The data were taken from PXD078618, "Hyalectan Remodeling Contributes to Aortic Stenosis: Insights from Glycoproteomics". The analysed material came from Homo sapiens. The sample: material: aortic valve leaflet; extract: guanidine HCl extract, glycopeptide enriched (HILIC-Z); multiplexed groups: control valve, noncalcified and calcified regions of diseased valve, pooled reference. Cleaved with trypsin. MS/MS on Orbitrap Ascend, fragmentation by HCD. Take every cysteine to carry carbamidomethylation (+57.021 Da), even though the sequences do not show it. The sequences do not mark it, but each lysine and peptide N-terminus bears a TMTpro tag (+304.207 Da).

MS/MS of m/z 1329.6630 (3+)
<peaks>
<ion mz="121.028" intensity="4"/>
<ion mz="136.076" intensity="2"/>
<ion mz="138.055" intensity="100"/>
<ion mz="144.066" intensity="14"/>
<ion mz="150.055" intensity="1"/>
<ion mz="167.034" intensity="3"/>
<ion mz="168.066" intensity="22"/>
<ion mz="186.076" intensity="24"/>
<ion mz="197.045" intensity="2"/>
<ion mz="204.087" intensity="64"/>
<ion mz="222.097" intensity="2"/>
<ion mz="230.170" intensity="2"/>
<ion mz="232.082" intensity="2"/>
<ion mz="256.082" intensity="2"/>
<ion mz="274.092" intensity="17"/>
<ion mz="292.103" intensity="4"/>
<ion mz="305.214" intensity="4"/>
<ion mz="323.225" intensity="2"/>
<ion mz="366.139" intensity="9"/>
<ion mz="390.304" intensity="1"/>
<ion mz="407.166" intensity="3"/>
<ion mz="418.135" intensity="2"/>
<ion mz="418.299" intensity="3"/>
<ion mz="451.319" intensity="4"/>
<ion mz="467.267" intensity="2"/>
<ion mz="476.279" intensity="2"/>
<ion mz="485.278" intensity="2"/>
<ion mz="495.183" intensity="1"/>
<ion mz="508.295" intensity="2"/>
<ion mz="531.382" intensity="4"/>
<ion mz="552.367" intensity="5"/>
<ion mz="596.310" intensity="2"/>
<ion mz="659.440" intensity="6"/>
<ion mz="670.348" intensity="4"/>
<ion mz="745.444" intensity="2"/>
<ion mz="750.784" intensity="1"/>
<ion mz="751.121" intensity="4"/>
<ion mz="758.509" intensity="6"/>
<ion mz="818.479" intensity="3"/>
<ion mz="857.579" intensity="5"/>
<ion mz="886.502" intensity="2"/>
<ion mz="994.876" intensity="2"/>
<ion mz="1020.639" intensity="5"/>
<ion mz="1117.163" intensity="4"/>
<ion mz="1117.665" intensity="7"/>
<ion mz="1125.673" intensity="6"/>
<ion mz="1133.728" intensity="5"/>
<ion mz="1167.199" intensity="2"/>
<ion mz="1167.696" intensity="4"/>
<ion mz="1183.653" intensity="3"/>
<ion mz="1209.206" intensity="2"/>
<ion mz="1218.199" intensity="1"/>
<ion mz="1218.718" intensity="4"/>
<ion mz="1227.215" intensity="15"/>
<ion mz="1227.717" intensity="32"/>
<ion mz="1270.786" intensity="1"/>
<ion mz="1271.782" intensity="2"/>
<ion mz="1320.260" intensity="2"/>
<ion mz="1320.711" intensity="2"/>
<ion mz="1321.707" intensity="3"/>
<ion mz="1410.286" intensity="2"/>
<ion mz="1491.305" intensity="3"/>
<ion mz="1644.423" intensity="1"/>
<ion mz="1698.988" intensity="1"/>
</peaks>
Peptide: LLQVVYLHSNNITK, glycosylated (about 1737 Da of glycan, composition uncertain) (highly likely, 90%)
Observed mass: 3985.967 Da
Explained peaks: 138.055 is HexNAc fragment, 204.087 is HexNAc, 1227.717 is Y1++ isotope, 186.076 is HexNAc-H2O, 168.066 is HexNAc-2H2O, 1227.215 is Y1++, 144.066 is HexNAc fragment, 366.139 is HexHexNAc, 1125.673 is Y0++, 659.440 is b3, 758.509 is b4, 1020.639 is b6, 857.579 is b5, 552.367 is y2, 1133.728 is b7, 531.382 is b2, 305.214 is intact tag, 451.319 is y1, 418.299 is b1, 818.479 is Y1+++, 1271.782 is b8 isotope, 136.076 is Y immonium, 390.304 is a1, 1270.786 is b8, 750.784 is Y0+++, 1698.988 is b12